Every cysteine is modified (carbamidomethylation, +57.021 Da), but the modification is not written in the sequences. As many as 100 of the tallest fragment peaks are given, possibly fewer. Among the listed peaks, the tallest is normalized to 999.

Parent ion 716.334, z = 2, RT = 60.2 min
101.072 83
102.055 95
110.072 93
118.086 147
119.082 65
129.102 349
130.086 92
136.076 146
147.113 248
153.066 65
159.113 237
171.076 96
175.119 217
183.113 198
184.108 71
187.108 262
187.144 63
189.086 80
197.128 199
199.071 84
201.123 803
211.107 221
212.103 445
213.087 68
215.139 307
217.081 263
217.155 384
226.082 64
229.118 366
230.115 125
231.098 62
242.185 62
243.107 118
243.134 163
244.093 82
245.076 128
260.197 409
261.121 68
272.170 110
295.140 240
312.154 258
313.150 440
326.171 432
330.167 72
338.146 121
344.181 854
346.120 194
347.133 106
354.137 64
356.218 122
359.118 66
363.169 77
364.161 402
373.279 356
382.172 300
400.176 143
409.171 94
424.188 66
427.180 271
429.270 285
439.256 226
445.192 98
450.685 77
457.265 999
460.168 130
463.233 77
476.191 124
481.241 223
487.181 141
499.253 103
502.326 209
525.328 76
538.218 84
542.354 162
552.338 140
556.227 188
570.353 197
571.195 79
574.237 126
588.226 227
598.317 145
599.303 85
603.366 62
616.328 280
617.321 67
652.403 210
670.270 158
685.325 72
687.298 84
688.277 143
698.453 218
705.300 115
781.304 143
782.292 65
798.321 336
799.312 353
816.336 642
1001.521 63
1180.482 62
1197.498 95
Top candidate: EVTDENQPNTSVV 0.99
Modifications: none | Calculated mass: 1430.6525 Da | From protein: Ferroportin (Slc40a1, Q9JHI9) | Location: 558-570 | Taxon: Mus musculus | Observed mass: 1430.653 Da | Order not shown by the fragments: E1-V2, P8-S11
Ions assigned: {"imm. Q": 101.072, "a1": 102.055, "y1": 118.086, "a2": 201.123, "b2-H2O": 211.107, "y2": 217.155, "b2": 229.118, "int(PNT-H2O)": 295.140, "b3-H2O": 312.154, "int(PNT)": 313.150, "b3": 330.167, "int(DEN)": 359.118, "b4-H2O": 427.180, "b4": 445.192, "int(TDEN)": 460.168, "int(DENQ)": 487.181, "int(PNTSV)": 499.253, "b5-H2O": 556.227, "b5": 574.237, "y6-H2O": 598.317, "y6-NH3": 599.303, "y6": 616.328, "b6-H2O": 670.270, "b6": 688.277, "b7-H2O": 798.321, "b7-NH3": 799.312, "b7": 816.336, "b11-H2O": 1197.498}

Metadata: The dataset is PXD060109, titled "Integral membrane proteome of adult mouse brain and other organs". The analysed material came from Mus musculus. Conditions of this sample: genotype: wild type; material: spleen; extract: integral membrane fraction (carbonate-extracted); time: adult. Peptides were generated by digestion with trypsin.